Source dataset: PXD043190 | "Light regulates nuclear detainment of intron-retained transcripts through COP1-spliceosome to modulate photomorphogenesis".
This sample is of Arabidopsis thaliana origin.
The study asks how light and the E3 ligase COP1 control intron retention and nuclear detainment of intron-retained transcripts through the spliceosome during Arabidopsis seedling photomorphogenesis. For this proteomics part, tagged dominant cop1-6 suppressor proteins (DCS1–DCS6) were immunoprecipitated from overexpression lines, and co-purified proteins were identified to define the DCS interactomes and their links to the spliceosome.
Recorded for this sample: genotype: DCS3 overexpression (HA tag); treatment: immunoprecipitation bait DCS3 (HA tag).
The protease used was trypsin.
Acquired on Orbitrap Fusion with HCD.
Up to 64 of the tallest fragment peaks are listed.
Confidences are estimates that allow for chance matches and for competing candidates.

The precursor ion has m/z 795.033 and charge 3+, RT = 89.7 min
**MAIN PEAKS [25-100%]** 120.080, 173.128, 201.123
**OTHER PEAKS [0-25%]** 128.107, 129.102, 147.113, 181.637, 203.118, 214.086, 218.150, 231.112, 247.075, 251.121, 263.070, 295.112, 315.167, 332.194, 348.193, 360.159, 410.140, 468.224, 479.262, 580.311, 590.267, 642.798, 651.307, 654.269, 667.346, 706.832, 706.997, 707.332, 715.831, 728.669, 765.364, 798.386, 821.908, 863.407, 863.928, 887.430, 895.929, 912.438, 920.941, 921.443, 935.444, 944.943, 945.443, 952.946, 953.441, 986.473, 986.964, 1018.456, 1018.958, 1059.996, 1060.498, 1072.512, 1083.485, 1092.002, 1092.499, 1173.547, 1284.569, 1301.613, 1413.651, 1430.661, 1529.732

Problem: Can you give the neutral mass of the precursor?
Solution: That works out to 2382.077 Da: (m/z − 1.00728) × 3.

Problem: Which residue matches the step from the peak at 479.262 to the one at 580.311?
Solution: Gap of 101.049 observed, consistent with residue mass 101.048 for threonine (T).

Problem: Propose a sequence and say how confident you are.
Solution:
1) TVFM[Oxidation]DMLVEQTHHMSTFNAK [95%]

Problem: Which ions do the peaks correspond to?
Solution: 120.08 = imm F; 129.10 = y(1)-H2O; 147.11 = y(1); 173.13 = a(2); 201.12 = b(2); 218.15 = y(2); 247.08 = int DM; 263.07 = int M[Oxidation]D; 295.11 = int FM[Oxidation]; 315.17 = y(3)-NH3; 332.19 = y(3); 348.19 = b(3); 360.16 = int DML; 410.14 = int FM[Oxidation]D; 468.22 = y(8)++; 479.26 = y(4); 580.31 = y(5); 642.80 = y(11)-NH3++; 651.31 = y(11)++; 667.35 = y(6); 706.83 = y(12)-H2O++; 715.83 = y(12)++; 765.36 = y(13)++; 798.39 = y(7); 821.91 = y(14)++; 887.43 = y(15)++; 935.44 = y(8); 944.94 = y(16)++; 945.44 = y(16)++ isotope; 953.44 = b(8); 1018.46 = y(17)++; 1018.96 = y(17)++ isotope; 1060.00 = y(18)-CH4SO++; 1060.50 = y(18)-CH4SO++ isotope; 1072.51 = y(9); 1083.49 = b(18)++; 1092.00 = y(18)++; 1173.55 = y(10); 1284.57 = y(11)-NH3; 1301.61 = y(11); 1430.66 = y(12); 1529.73 = y(13)

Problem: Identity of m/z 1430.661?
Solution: At m/z 1430.661: y(12), corresponding to the last 12 residues (EQTHHMSTFNAK), charge 1+.

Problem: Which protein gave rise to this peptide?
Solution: 110 kDa U5 small nuclear ribonucleoprotein component CLO (CLO, Q9LNC5), residues 152 to 171; it is shared, with other genes numbering 4.